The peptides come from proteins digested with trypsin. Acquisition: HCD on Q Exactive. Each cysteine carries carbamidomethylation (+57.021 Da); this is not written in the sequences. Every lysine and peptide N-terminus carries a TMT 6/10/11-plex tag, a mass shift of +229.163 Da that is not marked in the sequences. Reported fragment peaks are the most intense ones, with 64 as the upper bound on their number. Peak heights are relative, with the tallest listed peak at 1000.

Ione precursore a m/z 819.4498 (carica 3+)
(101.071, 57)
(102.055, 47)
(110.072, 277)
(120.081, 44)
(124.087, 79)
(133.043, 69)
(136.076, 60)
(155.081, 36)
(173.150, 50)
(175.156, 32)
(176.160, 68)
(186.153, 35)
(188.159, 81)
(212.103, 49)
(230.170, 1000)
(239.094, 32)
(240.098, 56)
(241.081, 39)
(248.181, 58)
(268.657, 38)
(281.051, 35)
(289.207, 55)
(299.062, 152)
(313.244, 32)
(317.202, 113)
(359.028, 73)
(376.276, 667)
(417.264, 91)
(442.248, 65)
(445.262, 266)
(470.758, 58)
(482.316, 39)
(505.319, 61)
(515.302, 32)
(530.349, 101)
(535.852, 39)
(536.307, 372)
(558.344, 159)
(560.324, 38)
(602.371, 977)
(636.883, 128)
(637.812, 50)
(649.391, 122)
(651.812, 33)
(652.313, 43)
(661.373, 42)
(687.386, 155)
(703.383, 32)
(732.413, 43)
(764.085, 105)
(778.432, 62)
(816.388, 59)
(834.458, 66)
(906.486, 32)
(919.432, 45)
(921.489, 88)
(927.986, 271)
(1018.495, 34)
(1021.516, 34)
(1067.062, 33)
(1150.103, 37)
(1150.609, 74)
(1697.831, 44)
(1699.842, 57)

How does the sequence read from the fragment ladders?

Neutral mass 2455.328 Da (precursor m/z 819.4498, 3+).

Here is the y series, read from the C-terminus and starting from water plus a proton (19.018):
y1 376.276: +357.258 = K(+229.16)
y2 505.319: +129.043 = E
y3 602.371: +97.052 = P
Taking the last y ion from MH+ leaves 1853.96 = a gap of unknown composition

Start at 1.007 (a proton) and follow the b series from the N-terminus:
b1 317.202: +316.195 = S with the terminal +229.16
b2 445.262: +128.060 = Q
b3 558.344: +113.082 = L/I
b4 687.386: +129.042 = E
b5 834.458: +147.072 = F
b6 921.489: +87.031 = S

Given the precursor mass, the b ion at 921.489 and the y ion at 602.371 break bonds that are 933.48 apart: a gap of unknown composition

That gives SQLEFS(933.48 Da)PEK; these steps do not settle the rest. Each L may be isoleucine.

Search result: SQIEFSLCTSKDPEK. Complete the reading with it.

- LC[Carbamidomethyl]TSK[TMT6plex]D: calculated 933.479, observed 933.48
Total: 2455.324 Da calculated, 2455.328 Da from the precursor.

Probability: 99%
What each peak is: {"376.276": "y1", "505.319": "y2", "602.371": "y3", "317.202": "b1", "445.262": "b2", "558.344": "b3", "687.386": "b4", "834.458": "b5", "921.489": "b6", "927.986": "b12²⁺", "289.207": "a1", "417.264": "a2", "530.349": "a3", "560.324": "int SKD", "661.373": "int TSKD", "101.071": "imm(Q)", "102.055": "imm(E)", "120.081": "imm(F)", "133.043": "imm(C(cam))", "230.170": "cleaved tag"}